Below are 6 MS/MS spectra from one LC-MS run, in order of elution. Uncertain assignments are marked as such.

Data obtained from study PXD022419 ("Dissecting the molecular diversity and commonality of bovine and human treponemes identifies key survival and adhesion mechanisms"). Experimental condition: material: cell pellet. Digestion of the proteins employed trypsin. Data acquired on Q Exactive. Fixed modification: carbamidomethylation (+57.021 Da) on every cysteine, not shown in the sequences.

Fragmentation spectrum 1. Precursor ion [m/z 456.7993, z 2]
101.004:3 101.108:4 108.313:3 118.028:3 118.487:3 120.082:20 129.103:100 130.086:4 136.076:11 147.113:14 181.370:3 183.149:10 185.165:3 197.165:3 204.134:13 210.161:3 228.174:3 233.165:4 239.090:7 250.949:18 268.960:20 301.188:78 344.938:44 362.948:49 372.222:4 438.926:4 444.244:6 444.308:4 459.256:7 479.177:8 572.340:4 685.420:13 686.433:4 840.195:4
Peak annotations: a1 = 101.11 | y1-H2O = 129.10 | y1-NH3 = 130.09 | y1 = 147.11 | y2 = 204.13 | b2-H2O = 210.16 | b2 = 228.17 | y3 = 301.19 | y4 = 372.22 | y5 = 459.26 | y6 = 572.34 | y7 = 685.42
Best candidate: KVIISAPGK
Posterior probability: 99%
Modifications: none | Elemental formula: C42H77N11O11 | Protein match: Glyceraldehyde-3-phosphate dehydrogenase (HMPREF9195_01187, A0AA87NQA6)

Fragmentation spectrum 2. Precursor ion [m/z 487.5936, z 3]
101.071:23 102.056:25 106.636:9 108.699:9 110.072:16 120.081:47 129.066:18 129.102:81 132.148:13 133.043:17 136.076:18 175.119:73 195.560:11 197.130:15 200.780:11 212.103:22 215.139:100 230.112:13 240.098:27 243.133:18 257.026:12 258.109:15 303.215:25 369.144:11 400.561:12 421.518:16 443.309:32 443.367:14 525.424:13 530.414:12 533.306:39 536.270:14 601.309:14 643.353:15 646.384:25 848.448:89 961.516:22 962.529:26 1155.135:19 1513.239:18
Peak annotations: imm. Q = 101.07 | imm. E = 102.06 | y1 = 175.12 | a2 = 215.14 | internal EQ-CO = 230.11 | internal EQ-H2O = 240.10 | b2 = 243.13 | internal EQ = 258.11 | y2 = 303.22 | y4 = 533.31 | y10-NH3++ = 601.31 | y5 = 646.38 | y7 = 848.45 | y8 = 961.52
Best candidate: LEQELSDLTEKR
Posterior probability: 99%
Modifications: none | Elemental formula: C61H105N17O24 | Protein match: Chaperone protein ClpB (clpB, A0AA87TF51)

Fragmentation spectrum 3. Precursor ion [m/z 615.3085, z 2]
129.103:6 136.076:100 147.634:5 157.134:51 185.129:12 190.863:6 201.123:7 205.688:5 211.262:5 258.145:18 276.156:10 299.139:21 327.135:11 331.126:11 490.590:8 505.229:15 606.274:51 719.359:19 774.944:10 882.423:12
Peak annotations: y1-H2O = 129.10 | imm. Y = 136.08 | a2 = 157.13 | b2 = 185.13 | y2-H2O = 258.15 | y2 = 276.16 | internal YY-CO = 299.14 | internal YY = 327.14 | internal TGGD = 331.13 | y5 = 505.23 | y6 = 606.27 | y7 = 719.36 | y8 = 882.42
Best candidate: AIYYITGGDEK
Posterior probability: 99%
Modifications: none | Elemental formula: C56H84N12O19 | Protein match: Chaperone protein HtpG (htpG, A0AA87NRT2)

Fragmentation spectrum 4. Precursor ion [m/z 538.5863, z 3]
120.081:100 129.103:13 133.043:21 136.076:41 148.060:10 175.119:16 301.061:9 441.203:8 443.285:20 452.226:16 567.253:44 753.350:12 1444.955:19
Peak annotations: imm. F = 120.08 | imm. C(cam) = 133.04 | imm. Y = 136.08 | y1 = 175.12 | y3 = 452.23 | y4 = 567.25 | y6 = 753.35
Best candidate: NPQTLFCSVDYNR
Posterior probability: 90%
Modifications: only the fixed ones | Elemental formula: C69H104N20O23S | Protein match: Methyl-accepting transducer domain-containing protein (HMPREF9195_01972, A0AA87NPC6)

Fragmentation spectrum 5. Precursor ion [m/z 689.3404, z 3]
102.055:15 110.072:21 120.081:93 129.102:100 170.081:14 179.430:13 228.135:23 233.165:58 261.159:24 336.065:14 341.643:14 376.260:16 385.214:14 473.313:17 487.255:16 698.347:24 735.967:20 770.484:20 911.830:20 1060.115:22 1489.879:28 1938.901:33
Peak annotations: imm. E = 102.06 | imm. H = 110.07 | imm. F = 120.08 | y1-H2O = 129.10 | a2 = 233.17 | b2 = 261.16 | b4 = 487.26 | y6 = 698.35
Best candidate: FLEPDGTFPNHIPNPENK
Posterior probability: 60%

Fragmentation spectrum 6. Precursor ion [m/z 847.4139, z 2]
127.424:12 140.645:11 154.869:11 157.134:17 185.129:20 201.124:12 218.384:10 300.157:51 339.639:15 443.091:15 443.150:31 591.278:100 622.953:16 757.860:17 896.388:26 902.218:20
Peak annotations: a2 = 157.13 | b2 = 185.13 | internal IS = 201.12 | b3 = 300.16 | y5 = 591.28 | y8 = 896.39
Best candidate: LADLGNTISSMPSMEK
Posterior probability: 90%
Modifications: none | Elemental formula: C70H120N18O26S2 | Protein match: OmpA-like domain-containing protein (HMPREF9195_01566, A0AA87NPI7)